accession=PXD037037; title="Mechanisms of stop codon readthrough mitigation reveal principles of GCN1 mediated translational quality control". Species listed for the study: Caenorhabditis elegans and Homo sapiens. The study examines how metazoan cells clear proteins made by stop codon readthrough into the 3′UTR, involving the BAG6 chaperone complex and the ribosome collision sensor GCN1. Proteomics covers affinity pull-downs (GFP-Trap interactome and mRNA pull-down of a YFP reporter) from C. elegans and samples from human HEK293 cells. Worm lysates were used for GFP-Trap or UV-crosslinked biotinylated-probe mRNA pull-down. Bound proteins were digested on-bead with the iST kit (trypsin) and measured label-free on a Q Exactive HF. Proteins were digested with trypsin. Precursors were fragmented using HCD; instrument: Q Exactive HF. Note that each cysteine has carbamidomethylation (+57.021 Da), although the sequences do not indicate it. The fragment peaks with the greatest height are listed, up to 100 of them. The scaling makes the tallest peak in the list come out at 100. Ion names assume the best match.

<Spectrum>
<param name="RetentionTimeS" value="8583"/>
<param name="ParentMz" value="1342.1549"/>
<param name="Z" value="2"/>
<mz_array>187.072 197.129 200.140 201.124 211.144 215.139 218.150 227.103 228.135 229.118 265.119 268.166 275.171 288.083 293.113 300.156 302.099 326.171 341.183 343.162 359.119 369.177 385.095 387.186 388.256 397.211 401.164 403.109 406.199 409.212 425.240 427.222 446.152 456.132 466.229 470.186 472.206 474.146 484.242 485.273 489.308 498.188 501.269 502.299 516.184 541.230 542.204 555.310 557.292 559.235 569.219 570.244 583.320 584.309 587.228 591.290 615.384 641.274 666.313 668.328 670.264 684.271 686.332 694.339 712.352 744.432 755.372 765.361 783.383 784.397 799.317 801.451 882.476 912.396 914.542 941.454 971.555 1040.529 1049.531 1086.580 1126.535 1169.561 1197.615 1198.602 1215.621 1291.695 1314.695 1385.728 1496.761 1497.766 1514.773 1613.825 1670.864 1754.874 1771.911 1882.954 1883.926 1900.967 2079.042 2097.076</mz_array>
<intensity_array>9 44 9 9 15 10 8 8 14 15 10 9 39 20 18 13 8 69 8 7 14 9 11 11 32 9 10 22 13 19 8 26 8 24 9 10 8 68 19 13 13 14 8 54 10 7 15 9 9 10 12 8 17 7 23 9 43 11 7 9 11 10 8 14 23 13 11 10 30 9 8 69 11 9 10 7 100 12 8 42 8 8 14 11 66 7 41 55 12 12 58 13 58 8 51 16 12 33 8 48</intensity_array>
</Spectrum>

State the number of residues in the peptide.
27 residues in total.

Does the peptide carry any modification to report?
Negative.

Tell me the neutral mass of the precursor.
2682.295 Da = 2 × (m/z − 1.00728).

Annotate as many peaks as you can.
  218.150 y2
  275.171 y3
  388.256 y4
  502.299 y5
  615.384 y6
  744.432 y7
  801.451 y8
  914.542 y9
  971.555 y10
  1086.580 y11
  1215.621 y12
  1314.695 y13
  1385.728 y14
  1514.773 y15
  1613.825 y16
  1670.864 y17
  1771.911 y18
  1900.967 y19
  2097.076 y21
  229.118 b2
  401.164 b4
  587.228 b6
  912.396 b9
  200.140 y2-H2O
  485.273 y5-NH3
  1197.615 y12-H2O
  1198.602 y12-NH3
  1496.761 y15-H2O
  1754.874 y18-NH3
  1882.954 y19-H2O
  1883.926 y19-NH3
  2079.042 y21-H2O
  1040.529 y21-NH3++
  498.188 b5-H2O
  569.219 b6-H2O
  201.124 a2
  559.235 a6
  187.072 int. DA
  197.129 int. PV
  228.135 int. LN
  268.166 int. APV
  288.083 int. DGD
  300.156 int. VEA
  302.099 int. DDA
  326.171 int. PVE
  343.162 int. DGLG
  359.119 int. GDDA
  387.186 int. VETG
  397.211 int. APVE
  403.109 int. DGDD
  427.222 int. PVET
  484.242 int. PVETG
  1497.766 y15-H2O isotope

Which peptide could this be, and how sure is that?
IDGDDAPVETGVEAVEDGLGELNLGAK
ID confidence: 99%